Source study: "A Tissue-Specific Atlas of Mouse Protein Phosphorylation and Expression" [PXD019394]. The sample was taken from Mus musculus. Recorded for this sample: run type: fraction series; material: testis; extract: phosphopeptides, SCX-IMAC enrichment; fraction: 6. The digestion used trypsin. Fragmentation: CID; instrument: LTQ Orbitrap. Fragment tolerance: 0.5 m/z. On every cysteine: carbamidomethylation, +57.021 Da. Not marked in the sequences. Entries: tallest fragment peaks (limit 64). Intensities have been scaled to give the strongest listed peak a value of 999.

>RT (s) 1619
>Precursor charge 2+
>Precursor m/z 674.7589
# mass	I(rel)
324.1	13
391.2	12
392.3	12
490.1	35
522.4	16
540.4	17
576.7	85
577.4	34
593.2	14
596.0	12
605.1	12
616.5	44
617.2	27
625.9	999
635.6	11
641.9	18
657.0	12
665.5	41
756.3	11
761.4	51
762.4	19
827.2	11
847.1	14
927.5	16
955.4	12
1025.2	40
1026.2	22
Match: RS[+79.9663]PS[+79.9663]PAAMSER
Confidence in the match: 99%
Monoisotopic mass: 1347.5044 Da | Precursor error: -0.8 ppm | Share of listed intensity explained: 71% | Backbone bonds with an ion: 3 of 10 | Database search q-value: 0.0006 | Source protein: VCP nuclear cofactor family member 1 (Vcf1, A2A6P4) | Neutral mass: 1347.503 Da | Order not fixed by the main ion series: R1-S4, P5-A6, A7-M8, S9-R11
Fragment matches:
- y3+, 391.2
- b4-H3PO4+, 490.1
- prec-H3PO4++, 625.9
- b6+, 756.3
- y7+, 761.4
- y7+ isotope, 762.4
- y9-H3PO4+, 927.5